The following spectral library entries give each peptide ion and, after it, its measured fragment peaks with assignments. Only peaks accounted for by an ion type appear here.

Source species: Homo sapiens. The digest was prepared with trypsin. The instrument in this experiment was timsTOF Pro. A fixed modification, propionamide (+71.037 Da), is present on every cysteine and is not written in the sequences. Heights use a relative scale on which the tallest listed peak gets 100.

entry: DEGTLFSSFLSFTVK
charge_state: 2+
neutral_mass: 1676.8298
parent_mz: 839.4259
385.135,18 [b4-H2O] | 403.146,74 [b4] | 498.218,17 [b5-H2O] | 516.236,15 [b5] | 581.331,22 [y5]
694.417,45 [y6] | 841.484,17 [y7] | 928.520,36 [y8] | 1015.541,19 [y9] | 1162.617,100 [y10]
1275.698,21 [y11]
Match confidence: 99%

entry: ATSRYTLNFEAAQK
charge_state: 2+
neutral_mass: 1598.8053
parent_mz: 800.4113
257.164,34 [y2-H2O] | 275.170,25 [y2] | 346.211,17 [y3] | 416.229,29 [b4] | 417.247,36 [y4]
527.775,28 [b9++] | 579.292,20 [b5] | 583.783,19 [b10-NH3++] | 592.293,81 [b10++] | 618.802,20 [b11-H2O++]
627.813,26 [b11++] | 628.318,29 [b11++ isotope] | 663.332,28 [b12++] | 727.352,25 [b13++] | 791.898,100 [parent-NH3++]
907.469,24 [b8] | 1054.523,17 [b9] | 1183.558,32 [b10] | 1184.593,17 [y10] | 1325.644,51 [b12]
1326.645,63 [b12 isotope]
Match confidence: 99%